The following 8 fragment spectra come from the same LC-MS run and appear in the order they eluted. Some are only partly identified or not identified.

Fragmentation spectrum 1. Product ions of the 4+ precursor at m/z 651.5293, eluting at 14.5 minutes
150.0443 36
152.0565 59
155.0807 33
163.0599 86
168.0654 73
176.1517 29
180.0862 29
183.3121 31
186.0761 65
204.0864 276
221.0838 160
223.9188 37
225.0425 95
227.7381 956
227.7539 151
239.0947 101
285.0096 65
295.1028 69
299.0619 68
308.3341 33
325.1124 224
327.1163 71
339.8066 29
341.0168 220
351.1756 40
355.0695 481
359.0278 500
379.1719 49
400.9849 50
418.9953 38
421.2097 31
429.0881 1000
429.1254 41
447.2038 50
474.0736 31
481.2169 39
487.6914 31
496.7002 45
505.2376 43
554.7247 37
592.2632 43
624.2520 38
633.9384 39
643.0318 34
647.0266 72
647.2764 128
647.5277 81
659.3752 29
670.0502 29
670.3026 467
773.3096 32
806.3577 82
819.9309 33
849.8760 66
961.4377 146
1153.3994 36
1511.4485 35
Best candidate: PGSGSSSGSSNSGSQPGSHPGSQSGSGER, probability 90%
Fragment annotation:
ion	m/z
y5	505.2376
y6	592.2632
y10	961.4377
y10++	481.2169
y14++	670.3026
y14+++	447.2038
y17++	806.3577
y18++	849.8760
y20+++	633.9384
b2	155.0807
b10-H2O	773.3096
precursor-H2O++++	647.0266
precursor-NH3++++	647.2764
precursor-NH3++++ isotope	647.5277

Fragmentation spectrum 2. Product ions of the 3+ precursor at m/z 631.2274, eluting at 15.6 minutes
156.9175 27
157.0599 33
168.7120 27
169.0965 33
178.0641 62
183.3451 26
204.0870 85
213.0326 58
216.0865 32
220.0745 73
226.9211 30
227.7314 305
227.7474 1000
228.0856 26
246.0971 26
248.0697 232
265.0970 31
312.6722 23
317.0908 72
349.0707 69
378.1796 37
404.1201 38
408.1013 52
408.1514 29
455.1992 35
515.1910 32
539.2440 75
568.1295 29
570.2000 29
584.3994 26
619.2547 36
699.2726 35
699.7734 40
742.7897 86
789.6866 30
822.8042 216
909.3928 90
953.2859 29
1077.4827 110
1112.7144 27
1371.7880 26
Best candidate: SC(+57.02)C(+57.02)SC(+57.02)C(+57.02)PAGC(+57.02)EK(+57.02)C(+57.02)AK, probability 50%; else SC(+57.02)C(+57.02)SC(+57.02)C(+57.02)PAGC(+57.02)E(+57.02)KC(+57.02)AK, probability 25%
Localization is not certain.
Fragment annotation, taking the likeliest candidate:
ion	m/z
y3	378.1796
y7	909.3928
y7++	455.1992
y9	1077.4827
y9++	539.2440
y10++	619.2547
y11++	699.2726
y12++	742.7897
y13++	822.8042
b2	248.0697
b3	408.1013
a2	220.0745
int. PAGC(+57.02)E	515.1910
int. C(+57.02)C(+57.02)SC(+57.02)	568.1295
y11++ isotope	699.7734

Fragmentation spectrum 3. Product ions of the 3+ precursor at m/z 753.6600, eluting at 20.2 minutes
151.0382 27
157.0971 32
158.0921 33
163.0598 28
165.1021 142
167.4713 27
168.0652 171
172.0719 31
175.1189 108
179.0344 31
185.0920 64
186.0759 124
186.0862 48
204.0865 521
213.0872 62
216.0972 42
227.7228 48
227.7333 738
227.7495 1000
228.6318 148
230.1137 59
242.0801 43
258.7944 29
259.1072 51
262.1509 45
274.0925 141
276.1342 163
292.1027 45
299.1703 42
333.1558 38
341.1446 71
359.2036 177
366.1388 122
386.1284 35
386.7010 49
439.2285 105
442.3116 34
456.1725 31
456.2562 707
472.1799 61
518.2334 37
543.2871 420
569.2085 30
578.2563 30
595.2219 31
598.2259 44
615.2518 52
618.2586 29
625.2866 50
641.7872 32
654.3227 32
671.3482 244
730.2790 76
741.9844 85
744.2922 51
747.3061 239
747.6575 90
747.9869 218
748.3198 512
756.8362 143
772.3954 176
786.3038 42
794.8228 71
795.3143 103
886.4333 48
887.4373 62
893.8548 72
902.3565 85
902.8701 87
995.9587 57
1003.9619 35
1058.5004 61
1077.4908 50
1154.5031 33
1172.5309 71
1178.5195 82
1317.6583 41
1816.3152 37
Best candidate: FQGNANDPDQN(+0.98)GNNTQSPPSR, probability 50%; else FQGNANDPDQNGN(+0.98)NTQSPPSR, probability 35%; else FQGNANDPDQNGNN(+0.98)TQSPPSR, probability 10%
Localization is not certain.
Fragment annotation, taking the likeliest candidate:
ion	m/z
y1	175.1189
y2	262.1509
y3	359.2036
y4	456.2562
y4++	228.6318
y5	543.2871
y6	671.3482
y7	772.3954
y7++	386.7010
y8	886.4333
y11	1172.5309
y14++	756.8362
b2	276.1342
b3	333.1558
b5	518.2334
b7	747.3061
y1-NH3	158.0921
y4-NH3	439.2285
y6-NH3	654.3227
y11-NH3++	578.2563
y12-H2O++	641.7872
y14-NH3++	748.3198
b2-NH3	259.1072
b6-NH3	615.2518
b7-NH3	730.2790
precursor-H2O+++	747.6575
precursor-NH3+++	747.9869
int. SP-CO	157.0971
int. GN	172.0719
int. SP	185.0920
int. QG	186.0862
int. DP	213.0872
int. NT	216.0972
int. TQ	230.1137
int. PDQ	341.1446
int. DPDQ	456.1725

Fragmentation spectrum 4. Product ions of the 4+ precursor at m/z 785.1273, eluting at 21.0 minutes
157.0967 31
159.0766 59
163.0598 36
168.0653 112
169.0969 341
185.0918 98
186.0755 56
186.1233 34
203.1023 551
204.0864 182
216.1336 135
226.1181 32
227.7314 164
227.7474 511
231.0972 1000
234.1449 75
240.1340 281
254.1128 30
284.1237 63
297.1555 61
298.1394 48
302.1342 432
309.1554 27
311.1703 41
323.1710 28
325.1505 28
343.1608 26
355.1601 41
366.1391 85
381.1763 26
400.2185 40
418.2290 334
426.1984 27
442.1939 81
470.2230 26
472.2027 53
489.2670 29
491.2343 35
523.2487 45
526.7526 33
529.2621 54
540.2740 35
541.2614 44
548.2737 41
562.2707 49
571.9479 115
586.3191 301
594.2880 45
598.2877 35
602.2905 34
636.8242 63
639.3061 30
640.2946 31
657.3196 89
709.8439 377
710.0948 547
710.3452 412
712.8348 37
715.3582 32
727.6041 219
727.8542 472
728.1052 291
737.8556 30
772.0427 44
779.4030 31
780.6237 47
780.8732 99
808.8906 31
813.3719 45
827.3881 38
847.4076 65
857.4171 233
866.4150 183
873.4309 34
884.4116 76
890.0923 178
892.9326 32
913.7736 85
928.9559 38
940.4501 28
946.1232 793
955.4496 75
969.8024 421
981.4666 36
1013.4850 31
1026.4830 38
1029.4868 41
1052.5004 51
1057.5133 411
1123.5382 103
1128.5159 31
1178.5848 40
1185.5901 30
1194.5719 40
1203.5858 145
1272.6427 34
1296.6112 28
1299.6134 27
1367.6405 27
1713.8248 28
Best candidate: TEAPAAGPEAK(+57.02)SDAAPAASDSKPSSAEPAPSSK, probability 45%; else TEAPAAGPE(+57.02)AKSDAAPAASDSKPSSAEPAPSSK, probability 25%
Localization is not certain.
Fragment annotation, taking the likeliest candidate:
ion	m/z
y2	234.1449
y4	418.2290
y5	489.2670
y6	586.3191
y7	715.3582
y9	873.4309
y11	1057.5133
y11++	529.2621
y13	1272.6427
y13++	636.8242
y15++	737.8556
y17++	808.8906
y18	1713.8248
y18++	857.4171
y18+++	571.9479
y19++	892.9326
y22++	1029.4868
y24+++	772.0427
y26+++	847.4076
y27+++	866.4150
y28+++	890.0923
y29+++	913.7736
y30+++	946.1232
y30++++	709.8439
y31+++	969.8024
y31++++	727.6041
b2	231.0972
b3	302.1342
b5	470.2230
b6	541.2614
b7	598.2877
b15++	712.8348
y2-H2O	216.1336
y4-H2O	400.2185
b3-H2O	284.1237
b4-H2O	381.1763
b6-H2O	523.2487
a2	203.1023
precursor-H2O++++	780.6237
precursor-NH3++++	780.8732
int. PS-CO	157.0967
int. AS	159.0766
int. AP	169.0969
int. PS	185.0918
int. AGP	226.1181
int. APA	240.1340
int. PAAG	297.1555
int. EAP	298.1394
int. APAA	311.1703
int. PSSA	343.1608
int. AGPE	355.1601
int. PAASD	442.1939
int. PSSAE	472.2027
y30++++ isotope	710.0948
y30++++ 2nd isotope	710.3452
y31++++ isotope	727.8542
y31++++ 2nd isotope	728.1052

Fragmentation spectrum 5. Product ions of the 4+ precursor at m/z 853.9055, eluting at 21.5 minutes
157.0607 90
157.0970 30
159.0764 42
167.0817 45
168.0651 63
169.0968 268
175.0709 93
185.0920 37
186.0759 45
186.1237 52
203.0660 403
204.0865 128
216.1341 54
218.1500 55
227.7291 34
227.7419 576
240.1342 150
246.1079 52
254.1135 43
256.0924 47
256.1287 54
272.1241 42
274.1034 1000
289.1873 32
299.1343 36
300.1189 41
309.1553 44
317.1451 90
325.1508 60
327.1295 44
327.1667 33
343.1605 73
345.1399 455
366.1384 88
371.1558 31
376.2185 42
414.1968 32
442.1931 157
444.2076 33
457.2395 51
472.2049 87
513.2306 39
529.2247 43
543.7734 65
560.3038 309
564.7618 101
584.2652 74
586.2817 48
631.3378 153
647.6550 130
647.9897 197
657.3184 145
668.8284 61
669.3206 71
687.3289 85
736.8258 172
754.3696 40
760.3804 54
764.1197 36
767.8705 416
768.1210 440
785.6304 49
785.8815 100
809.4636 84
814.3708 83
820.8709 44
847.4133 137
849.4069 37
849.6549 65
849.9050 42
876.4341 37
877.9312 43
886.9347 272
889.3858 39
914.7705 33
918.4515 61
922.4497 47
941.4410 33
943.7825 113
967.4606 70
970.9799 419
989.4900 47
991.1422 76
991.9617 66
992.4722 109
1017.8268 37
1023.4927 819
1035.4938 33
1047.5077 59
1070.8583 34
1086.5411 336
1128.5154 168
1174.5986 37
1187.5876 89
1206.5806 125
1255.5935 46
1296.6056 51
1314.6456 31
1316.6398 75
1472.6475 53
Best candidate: SDAAPAASDSKPSSAEPAPSSK(+57.02)ETPAASEAPSSAAK, probability 60%; else SDAAPAASDSKPSSAEPAPSSKE(+57.02)TPAASEAPSSAAK, probability 10%
Localization is not certain.
Fragment annotation, taking the likeliest candidate:
ion	m/z
y2	218.1500
y3	289.1873
y4	376.2185
y6	560.3038
y7	631.3378
y8	760.3804
y9	847.4133
y10	918.4515
y11	989.4900
y12	1086.5411
y12++	543.7734
y13	1187.5876
y14	1316.6398
y18++	886.9347
y19++	922.4497
y20++	970.9799
y20+++	647.6550
y21++	1035.4938
y25++	1206.5806
y27+++	876.4341
y28+++	914.7705
y29+++	943.7825
y30+++	967.4606
y31+++	991.1422
y32+++	1023.4927
y33++++	785.6304
y34+++	1070.8583
b2	203.0660
b3	274.1034
b4	345.1399
b5	442.1931
b6	513.2306
b7	584.2652
b16	1472.6475
b16++	736.8258
b18++	820.8709
y16-H2O++	785.8815
y18-H2O++	877.9312
b3-H2O	256.0924
b4-H2O	327.1295
a2	175.0709
a3	246.1079
a4	317.1451
a5	414.1968
precursor-H2O++++	849.4069
precursor-NH3++++	849.6549
int. PS-CO	157.0970
int. AS	159.0764
int. PS-H2O	167.0817
int. AP	169.0968
int. PS	185.0920
int. SK	216.1341
int. AAP	240.1342
int. PSS-H2O	254.1135
int. APS	256.1287
int. PSS	272.1241
int. PAAS	327.1667
int. PSSA	343.1605
int. PSSK(+57.02)	457.2395
int. PSSAE	472.2049
int. PAASDS	529.2247
int. PSSK(+57.02)E	586.2817
int. PSSK(+57.02)ET	687.3289
y20+++ isotope	647.9897
precursor-NH3++++ isotope	849.9050

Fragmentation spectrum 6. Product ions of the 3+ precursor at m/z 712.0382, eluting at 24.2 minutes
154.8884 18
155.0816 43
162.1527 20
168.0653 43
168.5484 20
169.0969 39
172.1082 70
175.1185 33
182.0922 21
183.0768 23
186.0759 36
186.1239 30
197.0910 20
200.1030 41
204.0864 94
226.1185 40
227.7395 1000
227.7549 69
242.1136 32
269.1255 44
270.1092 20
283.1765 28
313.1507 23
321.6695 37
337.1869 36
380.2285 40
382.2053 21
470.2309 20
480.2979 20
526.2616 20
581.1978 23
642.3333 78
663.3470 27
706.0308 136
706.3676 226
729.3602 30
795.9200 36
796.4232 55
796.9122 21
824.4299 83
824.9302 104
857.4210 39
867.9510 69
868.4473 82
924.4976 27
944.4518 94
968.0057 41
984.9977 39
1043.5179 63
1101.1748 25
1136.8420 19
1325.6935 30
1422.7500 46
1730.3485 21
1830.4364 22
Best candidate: QASISGPAPPK(+57.02)VSGASPGGQQR, probability 75%
Fragment annotation:
ion	m/z
y1	175.1185
y6	642.3333
y6++	321.6695
y7	729.3602
y9	857.4210
y10	944.4518
y11	1043.5179
y13	1325.6935
y13++	663.3470
y14	1422.7500
y16++	795.9200
y17++	824.4299
y18++	867.9510
y19++	924.4976
y20++	968.0057
b2	200.1030
y6-NH3++	313.1507
b2-H2O	182.0922
b2-NH3	183.0768
b3-H2O	269.1255
b3-NH3	270.1092
b4-H2O	382.2053
b5-NH3	470.2309
b6-H2O	526.2616
a2	172.1082
precursor-H2O+++	706.0308
precursor-NH3+++	706.3676
int. GP	155.0816
int. PA	169.0969
int. GPA	226.1185
int. SGP	242.1136
int. PK(+57.02)	283.1765
int. PPK(+57.02)	380.2285
y16++ isotope	796.4232
y17++ isotope	824.9302
y18++ isotope	868.4473

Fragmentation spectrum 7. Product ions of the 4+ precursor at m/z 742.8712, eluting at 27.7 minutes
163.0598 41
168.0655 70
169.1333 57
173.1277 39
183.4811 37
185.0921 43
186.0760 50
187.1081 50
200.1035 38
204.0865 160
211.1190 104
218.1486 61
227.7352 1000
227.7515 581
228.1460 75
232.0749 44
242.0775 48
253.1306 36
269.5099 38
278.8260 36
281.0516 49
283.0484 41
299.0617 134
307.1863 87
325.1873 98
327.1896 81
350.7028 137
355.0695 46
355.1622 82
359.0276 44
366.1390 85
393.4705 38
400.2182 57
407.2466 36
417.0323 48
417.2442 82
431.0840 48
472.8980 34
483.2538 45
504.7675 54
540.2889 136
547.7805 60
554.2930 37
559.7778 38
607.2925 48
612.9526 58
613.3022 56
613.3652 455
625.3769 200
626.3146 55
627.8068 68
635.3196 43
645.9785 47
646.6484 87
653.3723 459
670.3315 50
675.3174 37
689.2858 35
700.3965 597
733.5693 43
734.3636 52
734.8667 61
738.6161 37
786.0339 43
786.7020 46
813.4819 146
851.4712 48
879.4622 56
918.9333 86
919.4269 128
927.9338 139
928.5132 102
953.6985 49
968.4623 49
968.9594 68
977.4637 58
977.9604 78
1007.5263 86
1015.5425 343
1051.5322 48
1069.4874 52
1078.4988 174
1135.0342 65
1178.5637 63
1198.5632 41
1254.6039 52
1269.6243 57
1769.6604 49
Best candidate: ARPSQLPEQSSSAQQN(+0.98)GSVSDISPVQAAK, probability 95%
Fragment annotation:
ion	m/z
y2	218.1486
y4	417.2442
y6	613.3652
y6++	307.1863
y7	700.3965
y7++	350.7028
y8	813.4819
y8++	407.2466
y9	928.5132
y10	1015.5425
b2	228.1460
b5	540.2889
b6	653.3723
b6++	327.1896
b8	879.4622
b9	1007.5263
b10++	547.7805
b13++	670.3315
b14++	734.3636
b18++	927.9338
b19++	977.4637
b21++	1078.4988
b22++	1135.0342
b23++	1178.5637
y4-NH3	400.2182
b2-NH3	211.1190
b18-H2O++	918.9333
b18-NH3++	919.4269
b19-H2O++	968.4623
b19-NH3++	968.9594
b21-H2O++	1069.4874
a6	625.3769
a8	851.4712
precursor-NH3++++	738.6161
int. PS	185.0921
int. SV	187.1081
int. AQ	200.1035
int. PVQ	325.1873
int. PEQ	355.1622
b14++ isotope	734.8667
b19++ isotope	977.9604

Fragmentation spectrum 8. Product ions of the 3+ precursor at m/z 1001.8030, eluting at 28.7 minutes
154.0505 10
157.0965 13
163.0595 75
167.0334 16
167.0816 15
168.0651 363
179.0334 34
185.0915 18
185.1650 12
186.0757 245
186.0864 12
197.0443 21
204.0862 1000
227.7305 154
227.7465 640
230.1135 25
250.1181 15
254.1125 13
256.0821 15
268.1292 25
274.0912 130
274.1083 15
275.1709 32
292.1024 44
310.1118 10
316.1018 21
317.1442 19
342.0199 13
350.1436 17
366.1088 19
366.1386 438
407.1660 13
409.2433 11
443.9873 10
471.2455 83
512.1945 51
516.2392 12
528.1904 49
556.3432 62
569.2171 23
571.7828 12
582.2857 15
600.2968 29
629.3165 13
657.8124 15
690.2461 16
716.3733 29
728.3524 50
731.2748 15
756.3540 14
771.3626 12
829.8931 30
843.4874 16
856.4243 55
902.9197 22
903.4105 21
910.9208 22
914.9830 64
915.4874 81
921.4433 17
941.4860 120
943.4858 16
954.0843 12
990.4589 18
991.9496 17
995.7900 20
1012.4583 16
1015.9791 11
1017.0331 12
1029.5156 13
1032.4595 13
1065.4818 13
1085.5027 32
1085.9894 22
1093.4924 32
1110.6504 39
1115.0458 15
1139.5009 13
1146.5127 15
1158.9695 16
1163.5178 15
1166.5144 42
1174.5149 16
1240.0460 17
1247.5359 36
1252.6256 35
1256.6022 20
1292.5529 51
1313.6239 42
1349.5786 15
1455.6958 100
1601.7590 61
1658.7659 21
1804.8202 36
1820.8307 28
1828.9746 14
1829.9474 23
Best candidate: TQSPSVSSSSSGAEPSTLGGGGGSPGAC(+57.02)PALGAK, probability 90%
Fragment annotation:
ion	m/z
y3	275.1709
y6	556.3432
y7	716.3733
y10	941.4860
y10++	471.2455
y13++	571.7828
y15	1256.6022
y16	1313.6239
y20++	856.4243
b2	230.1135
b3	317.1442
b6	600.2968
b13	1163.5178
b14	1292.5529
b20	1804.8202
b6-H2O	582.2857
b8-H2O	756.3540
precursor-H2O+++	995.7900

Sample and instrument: The proteins underwent trypsin digestion. Peptides were fragmented with HCD.